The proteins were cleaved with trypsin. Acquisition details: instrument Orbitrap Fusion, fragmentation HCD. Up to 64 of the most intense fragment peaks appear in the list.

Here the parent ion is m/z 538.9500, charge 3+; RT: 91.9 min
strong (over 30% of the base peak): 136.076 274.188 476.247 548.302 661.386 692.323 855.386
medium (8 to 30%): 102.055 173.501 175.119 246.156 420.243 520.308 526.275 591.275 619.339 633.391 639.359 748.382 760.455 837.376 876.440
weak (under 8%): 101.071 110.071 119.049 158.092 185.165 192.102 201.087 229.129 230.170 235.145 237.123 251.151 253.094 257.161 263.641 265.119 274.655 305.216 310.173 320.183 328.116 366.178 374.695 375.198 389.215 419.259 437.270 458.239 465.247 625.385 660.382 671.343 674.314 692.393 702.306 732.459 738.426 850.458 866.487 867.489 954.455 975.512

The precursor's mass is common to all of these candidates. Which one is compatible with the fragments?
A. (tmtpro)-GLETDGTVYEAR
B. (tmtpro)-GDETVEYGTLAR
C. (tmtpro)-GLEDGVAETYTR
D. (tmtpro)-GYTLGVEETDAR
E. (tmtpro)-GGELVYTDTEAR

Candidate E, (tmtpro)-GGELVYTDTEAR. How many b and y ions does each candidate match? 3 for A, 2 for B, 1 for C, 3 for D and 12 for E.

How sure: 99%
Ion assignments:
- b3, 548.30
- b4, 661.39
- Imm-Y, 136.08
- y7, 855.39
- y6, 692.32
- y4, 476.25
- b5, 760.46
- y2, 246.16
- y5, 591.28
- y1, 175.12
- a3, 520.31
- a4, 633.39
- Imm-E, 102.06
- y7-H2O, 837.38
- internal YT-CO, 237.12
- b2, 419.26
- y8, 954.46
- y1-NH3, 158.09
- y3, 375.20
- whole tag, 305.22
- y2-NH3, 229.13
- internal YT, 265.12
- a5, 732.46
- y4-H2O, 458.24
- y6-H2O, 674.31
- internal EA, 201.09
Likely also present: (tmtpro)-DQAEQVLHDVR (3+, m/z 538.62): y2 274.19, y3 389.22, y4 526.28, b3 619.34, y5 639.36, y6 738.43, b4 748.38, y7 866.49, b5 876.44, b6 975.51